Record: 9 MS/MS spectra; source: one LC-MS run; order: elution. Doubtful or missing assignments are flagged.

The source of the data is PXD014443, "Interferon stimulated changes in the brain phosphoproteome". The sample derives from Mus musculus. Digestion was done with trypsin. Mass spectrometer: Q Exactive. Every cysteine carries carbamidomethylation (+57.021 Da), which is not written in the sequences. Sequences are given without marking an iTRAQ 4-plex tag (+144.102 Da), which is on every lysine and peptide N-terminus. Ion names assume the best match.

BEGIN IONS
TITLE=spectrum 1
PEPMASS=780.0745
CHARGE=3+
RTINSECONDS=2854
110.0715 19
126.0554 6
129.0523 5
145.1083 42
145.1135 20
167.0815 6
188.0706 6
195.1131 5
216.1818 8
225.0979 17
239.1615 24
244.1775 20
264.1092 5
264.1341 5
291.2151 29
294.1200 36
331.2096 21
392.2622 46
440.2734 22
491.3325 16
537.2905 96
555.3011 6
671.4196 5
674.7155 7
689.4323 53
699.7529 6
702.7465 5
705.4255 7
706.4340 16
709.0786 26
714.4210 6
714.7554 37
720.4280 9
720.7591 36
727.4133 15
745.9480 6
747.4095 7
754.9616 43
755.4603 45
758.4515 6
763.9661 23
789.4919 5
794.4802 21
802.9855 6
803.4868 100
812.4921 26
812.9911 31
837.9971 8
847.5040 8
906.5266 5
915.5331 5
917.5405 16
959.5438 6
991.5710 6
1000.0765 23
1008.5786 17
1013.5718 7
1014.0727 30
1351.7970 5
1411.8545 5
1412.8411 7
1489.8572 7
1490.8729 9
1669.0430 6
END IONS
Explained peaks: 803.4868: y12-H3PO4²⁺, 537.2905: b4-H3PO4, 689.4323: y5, 392.2622: y2, 755.4603: y11-H3PO4²⁺+i, 754.9616: y11-H3PO4²⁺, 145.1083: cleaved tag, 291.2151: y1, 440.2734: a3, 331.2096: b2, 244.1775: b1, 110.0715: immonium H, 225.0979: int(SH), 491.3325: y3, 706.4340: y10-H3PO4²⁺, 216.1818: a1, 747.4095: prec-H3PO4³⁺, 758.4515: y6-H3PO4, 1411.8545: y10-H3PO4, 195.1131: int(PP), 671.4196: y5-H2O
Rank 1: VSHS[+79.9663]PPPKQRS[+79.9663]PTVTK - 0.98
Chemical formula: C88[13C]9H166N27[15N]3O32P2; Intensity explained: 53%; Protein match: Serine/arginine repetitive matrix protein 1 (Srrm1, Q52KI8); Order not shown by the fragments: H3-S11, P12-T13

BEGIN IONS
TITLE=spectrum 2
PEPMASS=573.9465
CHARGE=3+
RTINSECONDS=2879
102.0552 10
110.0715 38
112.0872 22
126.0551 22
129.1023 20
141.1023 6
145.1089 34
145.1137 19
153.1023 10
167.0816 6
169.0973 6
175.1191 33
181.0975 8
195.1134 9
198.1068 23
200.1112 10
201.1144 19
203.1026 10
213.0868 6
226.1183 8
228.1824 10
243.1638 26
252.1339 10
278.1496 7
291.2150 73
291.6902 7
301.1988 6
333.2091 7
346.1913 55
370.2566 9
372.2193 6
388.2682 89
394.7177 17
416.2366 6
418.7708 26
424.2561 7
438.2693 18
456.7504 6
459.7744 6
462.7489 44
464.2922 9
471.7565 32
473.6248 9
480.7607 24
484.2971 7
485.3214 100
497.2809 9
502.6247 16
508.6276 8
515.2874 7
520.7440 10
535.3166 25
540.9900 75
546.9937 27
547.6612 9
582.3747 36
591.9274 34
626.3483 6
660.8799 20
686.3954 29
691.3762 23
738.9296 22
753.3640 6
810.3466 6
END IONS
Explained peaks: 485.3214: y3, 388.2682: y2, 291.2150: y1, 346.1913: b5-H3PO4²⁺, 110.0715: immonium H, 582.3747: y4, 145.1089: cleaved tag, 243.1638: y3²⁺, 535.3166: b3, 691.3762: b5-H3PO4, 112.0872: immonium R-NH3, 438.2693: b2, 394.7177: b6-H3PO4²⁺, 520.7440: b8-H3PO4²⁺, 195.1134: int(PP), 370.2566: y2-H2O, 333.2091: y5-H3PO4²⁺, 291.6902: y4²⁺, 141.1023: int(PA-CO), 169.0973: int(PA)
Rank 1: HRPSS[+79.9663]PAT[+79.9663]PPPK - 0.95; alternatively HRPS[+79.9663]SPAT[+79.9663]PPPK - 0.05
Chemical formula: C64[13C]6H116N20[15N]2O24P2; Intensity explained: 47%; Protein match: Serine/arginine repetitive matrix protein 1 (Srrm1, Q52KI8); Order not shown by the fragments: H1-R2, S4-T8

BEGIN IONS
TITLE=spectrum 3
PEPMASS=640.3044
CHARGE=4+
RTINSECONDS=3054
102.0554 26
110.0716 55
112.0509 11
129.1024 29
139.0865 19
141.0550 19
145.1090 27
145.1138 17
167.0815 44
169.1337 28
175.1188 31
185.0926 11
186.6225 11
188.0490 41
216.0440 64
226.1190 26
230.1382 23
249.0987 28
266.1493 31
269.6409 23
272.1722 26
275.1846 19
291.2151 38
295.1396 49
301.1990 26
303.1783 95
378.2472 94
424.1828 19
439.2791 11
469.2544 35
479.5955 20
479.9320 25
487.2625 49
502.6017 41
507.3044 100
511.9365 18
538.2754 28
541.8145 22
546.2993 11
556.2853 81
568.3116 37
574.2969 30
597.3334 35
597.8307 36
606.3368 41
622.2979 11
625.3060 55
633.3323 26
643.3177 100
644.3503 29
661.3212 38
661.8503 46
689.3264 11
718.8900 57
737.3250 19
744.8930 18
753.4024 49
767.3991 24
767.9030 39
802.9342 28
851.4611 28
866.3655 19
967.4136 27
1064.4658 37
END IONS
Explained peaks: 643.3177: b6-H2O, 507.3044: y6²⁺, 303.1783: b2, 378.2472: y2, 556.2853: b5-H2O, 718.8900: y10-H3PO4²⁺, 110.0716: immonium H, 487.2625: b4, 606.3368: y8-H3PO4²⁺, 661.3212: b6, 291.2151: y1, 469.2544: b4-H2O, 574.2969: b5, 644.3503: y4, 145.1090: cleaved tag, 102.0554: immonium E, 633.3323: a6, 541.8145: y7-H3PO4²⁺, 275.1846: a2, 546.2993: a5
Rank 1: GTPSSSPVS[+79.9663]PQES[+79.9663]PKHESK - 0.95
Chemical formula: C94[13C]9H170N27[15N]3O41P2; Intensity explained: 44%; Protein match: Sorbin and SH3 domain-containing protein 1 (Sorbs1, Q62417); Order not shown by the fragments: G1-T2, P3-S4, P7-S13, P14-K15, H16-E17

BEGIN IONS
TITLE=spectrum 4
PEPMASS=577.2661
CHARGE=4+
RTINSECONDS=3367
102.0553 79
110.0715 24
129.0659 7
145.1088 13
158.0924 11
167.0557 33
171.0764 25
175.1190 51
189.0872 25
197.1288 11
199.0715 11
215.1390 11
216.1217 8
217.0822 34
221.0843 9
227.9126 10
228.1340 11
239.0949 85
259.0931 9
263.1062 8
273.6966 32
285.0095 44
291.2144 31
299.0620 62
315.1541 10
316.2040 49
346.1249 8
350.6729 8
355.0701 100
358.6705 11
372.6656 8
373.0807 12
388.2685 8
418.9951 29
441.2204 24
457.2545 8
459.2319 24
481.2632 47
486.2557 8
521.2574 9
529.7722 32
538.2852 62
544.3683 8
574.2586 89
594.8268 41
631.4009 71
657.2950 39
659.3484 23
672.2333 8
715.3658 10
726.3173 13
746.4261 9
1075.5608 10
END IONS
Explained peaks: 574.2586: b5-H3PO4, 102.0553: immonium E, 631.4009: y4, 538.2852: y8²⁺, 175.1190: y1, 316.2040: y4²⁺, 481.2632: y7²⁺, 594.8268: y9²⁺, 529.7722: y8-NH3²⁺, 459.2319: b4-H3PO4, 659.3484: y10²⁺, 145.1088: cleaved tag, 158.0924: y1-NH3, 1075.5608: y8, 746.4261: y5, 672.2333: b5, 346.1249: int(SEE), 544.3683: y3
Rank 1: S[+79.9663]ASSDTSEELNSQDSPKR - 0.40; alternatively SAS[+79.9663]SDTSEELNSQDSPKR - 0.30; alternatively SASS[+79.9663]DTSEELNSQDSPKR - 0.20
Protein match: Na(+)/H(+) exchange regulatory cofactor NHE-RF1 (Nherf1, P70441)

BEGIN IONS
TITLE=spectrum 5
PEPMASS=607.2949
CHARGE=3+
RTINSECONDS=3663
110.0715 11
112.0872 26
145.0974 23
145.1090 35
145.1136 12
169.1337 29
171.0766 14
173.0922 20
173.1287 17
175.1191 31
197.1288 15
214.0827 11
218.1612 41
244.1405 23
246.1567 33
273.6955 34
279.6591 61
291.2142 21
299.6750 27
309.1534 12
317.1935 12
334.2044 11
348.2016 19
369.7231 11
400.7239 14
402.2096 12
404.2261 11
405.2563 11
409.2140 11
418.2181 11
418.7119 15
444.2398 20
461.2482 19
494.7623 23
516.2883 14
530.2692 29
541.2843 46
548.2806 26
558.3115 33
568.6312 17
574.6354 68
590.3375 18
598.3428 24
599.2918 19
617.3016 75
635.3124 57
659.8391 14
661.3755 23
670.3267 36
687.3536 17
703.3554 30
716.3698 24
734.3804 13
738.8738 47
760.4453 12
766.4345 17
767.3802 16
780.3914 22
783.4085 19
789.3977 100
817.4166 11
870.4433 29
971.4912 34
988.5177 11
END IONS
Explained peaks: 617.3016: b6-H2O, 574.6354: prec-H3PO4³⁺, 279.6591: y5-H3PO4²⁺, 635.3124: b6, 738.8738: y15-H3PO4²⁺, 218.1612: a1, 145.1090: cleaved tag, 246.1567: b1, 558.3115: y5-H3PO4, 175.1191: y1, 703.3554: y14-H3PO4²⁺, 530.2692: b5-H2O, 112.0872: immonium R-NH3, 548.2806: b5, 716.3698: b7-H2O, 244.1405: y2-H3PO4, 494.7623: y9-H3PO4²⁺, 444.2398: y8-H3PO4²⁺, 461.2482: b4, 687.3536: y6-H3PO4, 659.8391: y13-H3PO4²⁺, 400.7239: y7-H3PO4²⁺, 734.3804: b7, 317.1935: b2, 988.5177: y9-H3PO4, 817.4166: b8-H2O, 404.2261: b3
Rank 1: TASGSSVTSLEGTRS[+79.9663]R - 0.90; alternatively TASGSSVTSLEGT[+79.9663]RSR - 0.10
Chemical formula: C66[13C]3H123N23[15N]O31P; Intensity explained: 50%; Protein match: Protein NDRG1 (Ndrg1, Q62433); Order not shown by the fragments: T8-S15

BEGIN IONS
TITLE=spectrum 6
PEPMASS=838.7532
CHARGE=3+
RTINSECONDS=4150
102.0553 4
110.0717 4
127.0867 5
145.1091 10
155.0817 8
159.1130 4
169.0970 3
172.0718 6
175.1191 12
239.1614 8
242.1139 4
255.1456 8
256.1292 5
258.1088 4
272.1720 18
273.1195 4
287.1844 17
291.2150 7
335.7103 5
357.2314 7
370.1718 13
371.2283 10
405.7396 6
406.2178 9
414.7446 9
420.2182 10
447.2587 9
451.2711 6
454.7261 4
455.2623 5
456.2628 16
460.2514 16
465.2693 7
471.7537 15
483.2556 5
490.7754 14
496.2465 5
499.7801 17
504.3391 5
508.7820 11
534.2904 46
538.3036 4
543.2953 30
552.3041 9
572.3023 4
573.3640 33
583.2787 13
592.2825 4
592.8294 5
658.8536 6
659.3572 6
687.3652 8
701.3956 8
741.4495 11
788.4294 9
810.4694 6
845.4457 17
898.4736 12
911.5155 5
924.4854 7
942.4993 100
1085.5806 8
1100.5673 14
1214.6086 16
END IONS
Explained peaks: 942.4993: y9, 573.3640: b3-H3PO4, 272.1720: y2, 845.4457: y8, 287.1844: b3-H3PO4²⁺, 460.2514: y4, 1214.6086: y12, 471.7537: y9²⁺, 1100.5673: y11, 370.1718: int(NGTP), 175.1191: y1, 741.4495: b5-H3PO4, 508.7820: b8-H3PO4²⁺, 420.2182: b5²⁺, 145.1091: cleaved tag, 371.2283: b5-H3PO4²⁺, 788.4294: y7, 414.7446: b6-H3PO4²⁺, 552.3041: b9-H3PO4²⁺, 255.1456: y2-NH3, 155.0817: int(PG), 687.3652: b12-H3PO4²⁺, 701.3956: y6, 465.2693: b7-H3PO4²⁺, 924.4854: y9-H2O, 659.3572: b11-H3PO4²⁺+i, 658.8536: b11-H3PO4²⁺, 172.0718: int(NG), 504.3391: b2, 483.2556: int(PGSQL), 256.1292: int(PAS), 335.7103: b4-H3PO4²⁺, 127.0867: int(PG-CO), 273.1195: int(NGT), 454.7261: b6-H2O²⁺, 242.1139: int(PGS), 592.2825: b9-H2O²⁺, 169.0970: int(PA)
Rank 1: SKS[+79.9663]PASTSSVNGTPGSQLSTPR - 0.95
Chemical formula: C95[13C]6H173N30[15N]2O40P; Intensity explained: 64%; Protein match: Serine/threonine-protein kinase DCLK1 (Dclk1, Q9JLM8); Order not shown by the fragments: S1-K2, S3-A5, S6-V10, G12-T13, Q17-L18, S19-T20

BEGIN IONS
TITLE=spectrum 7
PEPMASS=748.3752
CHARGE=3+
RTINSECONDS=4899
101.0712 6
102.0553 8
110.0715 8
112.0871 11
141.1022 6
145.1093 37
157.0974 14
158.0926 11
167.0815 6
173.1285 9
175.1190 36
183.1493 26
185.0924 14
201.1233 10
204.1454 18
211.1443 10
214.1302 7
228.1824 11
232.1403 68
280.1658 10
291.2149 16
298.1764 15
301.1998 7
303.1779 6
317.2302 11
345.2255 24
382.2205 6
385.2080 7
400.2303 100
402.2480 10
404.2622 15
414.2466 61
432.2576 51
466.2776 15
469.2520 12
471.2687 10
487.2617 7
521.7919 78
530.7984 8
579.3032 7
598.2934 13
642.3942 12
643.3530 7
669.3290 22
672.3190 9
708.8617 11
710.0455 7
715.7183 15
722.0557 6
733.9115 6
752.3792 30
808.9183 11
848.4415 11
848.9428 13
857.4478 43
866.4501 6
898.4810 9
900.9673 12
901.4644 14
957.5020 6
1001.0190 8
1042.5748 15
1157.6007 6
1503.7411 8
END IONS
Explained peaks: 400.2303: y4, 521.7919: y9-H3PO4²⁺, 232.1403: b1, 414.2466: b3-H2O, 432.2576: b3, 857.4478: y16-H3PO4²⁺, 145.1093: cleaved tag, 175.1190: y1, 752.3792: y14-H3PO4²⁺, 183.1493: int(PL-CO), 345.2255: b2, 669.3290: y7-H3PO4, 204.1454: a1, 715.7183: prec-H3PO4³⁺, 404.2622: a3, 298.1764: int(LSP), 1042.5748: y9-H3PO4, 901.4644: y17-H3PO4²⁺+i, 185.0924: int(SP), 157.0974: int(SP-CO), 598.2934: y6-H3PO4, 642.3942: b5, 469.2520: y5-H3PO4, 900.9673: y17-H3PO4²⁺, 158.0926: y1-NH3, 112.0871: immonium R-NH3, 708.8617: y13-H3PO4²⁺, 808.9183: y15-H3PO4²⁺, 317.2302: a2, 471.2687: y8-H3PO4²⁺, 211.1443: int(PL), 280.1658: int(LSP-H2O), 201.1233: int(LS), 173.1285: int(LS-CO), 1503.7411: y14-H3PO4, 102.0553: immonium E, 214.1302: y2-H2O, 579.3032: y10-H3PO4²⁺, 385.2080: int(SPLS), 303.1779: y3, 167.0815: int(SP-H2O), 382.2205: y4-H2O, 1157.6007: y10-H3PO4, 957.5020: b17-H3PO4²⁺
Rank 1: SLSPLSGTTDTKAES[+79.9663]PAGR - 0.99
Chemical formula: C85[13C]6H156N25[15N]2O36P; Intensity explained: 84%; Protein match: Apoptotic chromatin condensation inducer in the nucleus (Acin1, Q9JIX8); Order not shown by the fragments: P4-L5, S6-S15, A17-G18

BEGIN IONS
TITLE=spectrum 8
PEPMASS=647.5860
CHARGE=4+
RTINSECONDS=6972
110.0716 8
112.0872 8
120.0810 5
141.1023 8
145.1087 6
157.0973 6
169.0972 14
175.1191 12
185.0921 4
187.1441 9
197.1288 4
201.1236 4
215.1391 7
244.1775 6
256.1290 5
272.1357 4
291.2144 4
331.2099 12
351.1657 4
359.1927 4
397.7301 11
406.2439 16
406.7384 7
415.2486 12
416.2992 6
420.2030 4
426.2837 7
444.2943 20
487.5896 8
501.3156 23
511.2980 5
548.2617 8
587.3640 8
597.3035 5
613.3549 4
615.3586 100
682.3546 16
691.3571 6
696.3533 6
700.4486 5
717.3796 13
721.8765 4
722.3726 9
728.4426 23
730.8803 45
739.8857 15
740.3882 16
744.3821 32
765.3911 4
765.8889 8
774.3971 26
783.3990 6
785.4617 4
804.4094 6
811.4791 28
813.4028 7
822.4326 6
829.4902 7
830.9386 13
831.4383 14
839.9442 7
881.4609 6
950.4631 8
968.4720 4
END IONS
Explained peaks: 615.3586: b5, 730.8803: y13-H3PO4²⁺, 744.3821: y6, 811.4791: b7-H2O, 774.3971: y14-H3PO4²⁺, 501.3156: b4, 728.4426: b6, 444.2943: b3, 682.3546: y12-H3PO4²⁺, 831.4383: y15-H3PO4²⁺+i, 169.0972: int(PA), 830.9386: y15-H3PO4²⁺, 175.1191: y1, 331.2099: b2, 187.1441: int(IT-CO), 548.2617: y4, 950.4631: y8-H3PO4, 587.3640: a5, 110.0716: immonium H, 112.0872: immonium R-NH3, 141.1023: int(PA-CO), 829.4902: b7, 215.1391: int(IT), 426.2837: b3-H2O, 813.4028: y7-H3PO4, 244.1775: b1, 416.2992: a3, 881.4609: y16-H3PO4²⁺, 157.0973: int(SP-CO), 145.1087: cleaved tag, 256.1290: int(SPA), 597.3035: y10-H3PO4²⁺, 700.4486: a6, 511.2980: int(PAVSR), 185.0921: int(SP), 201.1236: int(SI), 197.1288: int(PV), 272.1357: y2-NH3, 420.2030: y3
Rank 1: VSIGNITLSPAVSRHS[+79.9663]PVQMNR - 0.80; alternatively VSIGNITLS[+79.9663]PAVSRHSPVQMNR - 0.10; alternatively VSIGNITLSPAVS[+79.9663]RHSPVQMNR - 0.05
Protein match: F-BAR domain only protein 2 (Fcho2, Q3UQN2)

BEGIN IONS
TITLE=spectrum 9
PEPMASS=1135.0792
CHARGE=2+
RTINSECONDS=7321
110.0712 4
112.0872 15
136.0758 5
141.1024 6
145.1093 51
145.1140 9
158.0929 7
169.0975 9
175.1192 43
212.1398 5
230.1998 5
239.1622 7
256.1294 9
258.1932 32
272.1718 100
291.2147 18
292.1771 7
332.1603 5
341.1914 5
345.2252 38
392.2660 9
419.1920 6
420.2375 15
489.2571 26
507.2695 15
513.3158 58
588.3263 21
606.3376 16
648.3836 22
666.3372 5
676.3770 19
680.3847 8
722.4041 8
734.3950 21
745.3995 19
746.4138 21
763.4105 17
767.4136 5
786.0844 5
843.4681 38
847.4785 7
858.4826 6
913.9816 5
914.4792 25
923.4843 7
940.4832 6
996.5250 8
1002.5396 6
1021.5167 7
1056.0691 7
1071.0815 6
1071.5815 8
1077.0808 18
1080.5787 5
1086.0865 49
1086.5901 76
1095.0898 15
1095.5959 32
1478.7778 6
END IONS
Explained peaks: 272.1718: y2, 1086.5901: prec-H3PO4²⁺+i, 513.3158: b4, 145.1093: cleaved tag, 1086.0865: prec-H3PO4²⁺, 175.1192: y1, 345.2252: b2, 258.1932: b1, 648.3836: a5, 676.3770: b5, 745.3995: b6-H2O, 763.4105: b6, 112.0872: immonium R-NH3, 169.0975: int(PA), 256.1294: int(SPA), 722.4041: y6-H3PO4, 158.0929: y1-NH3, 419.1920: int(SPAY), 858.4826: b7-H2O, 1002.5396: b9-H2O, 141.1024: int(PA-CO), 332.1603: int(PAY), 230.1998: a1, 913.9816: y18-H3PO4²⁺, 341.1914: y3-H3PO4, 136.0758: immonium Y
Rank 1: LSPAYSLGSLTGASPRQS[+79.9663]PR - 0.80; alternatively LSPAYSLGSLTGAS[+79.9663]PRQSPR - 0.10
Protein match: Pleckstrin homology-like domain family B member 1 (Phldb1, Q6PDH0)